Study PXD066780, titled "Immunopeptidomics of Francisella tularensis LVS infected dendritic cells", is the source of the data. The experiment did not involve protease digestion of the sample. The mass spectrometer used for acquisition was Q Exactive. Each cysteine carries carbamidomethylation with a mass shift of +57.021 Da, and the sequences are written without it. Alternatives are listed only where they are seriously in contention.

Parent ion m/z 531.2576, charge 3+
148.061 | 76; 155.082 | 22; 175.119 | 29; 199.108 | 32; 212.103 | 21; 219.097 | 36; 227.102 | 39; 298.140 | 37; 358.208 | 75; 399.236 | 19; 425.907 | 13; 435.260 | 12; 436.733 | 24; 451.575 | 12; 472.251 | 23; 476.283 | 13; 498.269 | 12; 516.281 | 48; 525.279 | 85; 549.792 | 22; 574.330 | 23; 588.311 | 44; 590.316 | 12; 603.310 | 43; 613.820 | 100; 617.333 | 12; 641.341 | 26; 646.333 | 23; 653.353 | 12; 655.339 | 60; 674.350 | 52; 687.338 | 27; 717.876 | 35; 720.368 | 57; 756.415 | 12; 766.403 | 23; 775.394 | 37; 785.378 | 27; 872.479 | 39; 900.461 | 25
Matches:
1) TNLRKMGAPEAGM[Oxidation]AE (prob. 90%)
Modified residues: oxidation on M13 | Calculated mass: 1590.7494 Da | Precursor mass error: +1.0 ppm | Explained intensity: 25% | Bond coverage: 5 of 14 | Order not fixed by the main ion series: T1-A8, P9-E10, A11-G12
Matched peaks: 613.820 -> b12^2, 148.061 -> y1, 872.479 -> b8, 298.140 -> internal APE, 219.097 -> y2, 687.338 -> b13^2, 549.792 -> b10^2